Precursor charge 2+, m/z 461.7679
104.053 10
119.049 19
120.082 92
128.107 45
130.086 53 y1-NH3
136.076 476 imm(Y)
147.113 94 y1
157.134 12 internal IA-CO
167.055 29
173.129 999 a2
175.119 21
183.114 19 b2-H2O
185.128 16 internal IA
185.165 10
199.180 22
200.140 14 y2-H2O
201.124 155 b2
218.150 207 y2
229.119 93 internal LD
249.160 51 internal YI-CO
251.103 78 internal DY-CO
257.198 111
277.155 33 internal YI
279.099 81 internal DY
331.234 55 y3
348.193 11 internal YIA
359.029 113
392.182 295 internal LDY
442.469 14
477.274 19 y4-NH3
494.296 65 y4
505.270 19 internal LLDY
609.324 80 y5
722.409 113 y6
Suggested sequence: SLLDYIAK [very strong]
Mass error: +4.5 ppm; Matched intensity: 86%; Bond coverage: 6 of 7; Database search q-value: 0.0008; Source protein: ATP-dependent zinc metalloprotease FtsH (ftsH, A0AA87TEG4)

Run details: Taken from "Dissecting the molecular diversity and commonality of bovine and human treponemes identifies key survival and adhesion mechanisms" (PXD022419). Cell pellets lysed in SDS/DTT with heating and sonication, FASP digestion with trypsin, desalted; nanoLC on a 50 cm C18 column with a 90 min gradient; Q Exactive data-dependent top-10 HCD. Conditions of this sample: organism: Treponema sp. T19; material: cell pellet. Proteins were cut into peptides with trypsin. The instrument used was Q Exactive.